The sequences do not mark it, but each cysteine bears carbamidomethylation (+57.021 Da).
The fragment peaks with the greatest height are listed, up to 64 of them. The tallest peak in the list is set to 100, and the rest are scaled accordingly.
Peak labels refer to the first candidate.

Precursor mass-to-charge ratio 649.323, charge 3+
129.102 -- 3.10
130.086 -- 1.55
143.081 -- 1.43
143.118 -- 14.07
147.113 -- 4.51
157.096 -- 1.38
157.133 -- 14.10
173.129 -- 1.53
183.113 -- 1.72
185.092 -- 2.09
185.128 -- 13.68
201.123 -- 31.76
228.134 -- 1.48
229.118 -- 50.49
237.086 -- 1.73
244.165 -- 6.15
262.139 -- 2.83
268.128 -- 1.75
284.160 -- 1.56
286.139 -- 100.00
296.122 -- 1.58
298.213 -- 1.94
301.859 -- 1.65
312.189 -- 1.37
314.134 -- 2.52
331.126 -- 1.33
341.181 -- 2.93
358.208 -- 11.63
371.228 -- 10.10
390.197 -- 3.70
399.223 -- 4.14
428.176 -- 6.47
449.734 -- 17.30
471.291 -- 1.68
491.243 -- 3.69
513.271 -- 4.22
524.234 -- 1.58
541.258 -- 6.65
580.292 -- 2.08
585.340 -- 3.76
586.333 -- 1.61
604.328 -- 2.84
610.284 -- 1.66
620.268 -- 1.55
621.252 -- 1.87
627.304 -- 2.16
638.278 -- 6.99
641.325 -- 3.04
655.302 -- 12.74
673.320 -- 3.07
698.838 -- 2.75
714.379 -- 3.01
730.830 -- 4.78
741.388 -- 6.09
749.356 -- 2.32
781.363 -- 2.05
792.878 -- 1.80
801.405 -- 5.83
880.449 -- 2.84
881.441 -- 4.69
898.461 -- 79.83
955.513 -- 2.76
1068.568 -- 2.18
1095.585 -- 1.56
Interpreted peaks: y1 at 147.113, y2 at 262.139, y4 at 390.197, y5 at 491.243, y6 at 604.328, y7 at 741.388, y9 at 955.513, y11 2+ at 580.292, y13 2+ at 673.320, y14 2+ at 730.830, y15 2+ at 781.363, b2 at 185.128, b3 at 298.213, y1-H2O at 129.102, y1-NH3 at 130.086, y13-CH4SO 2+ at 641.325, y14-CH4SO 2+ at 698.838, y15-CH4SO 2+ at 749.356, a2 at 157.133
Putative peptide: ALLSTN(deam)GEGM(ox)TIHLTGADK
Certainty: high, 90%
Runners-up: n/a
Mods: deamidation on N6 and oxidation on M10 | Molecular formula: C81H136N22O31S | Monoisotopic mass: 1944.9463 Da | Share of listed intensity explained: 16% | Observed mass: 1944.947 Da

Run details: Digestion: trypsin. Precursors were fragmented using HCD; instrument: Q Exactive.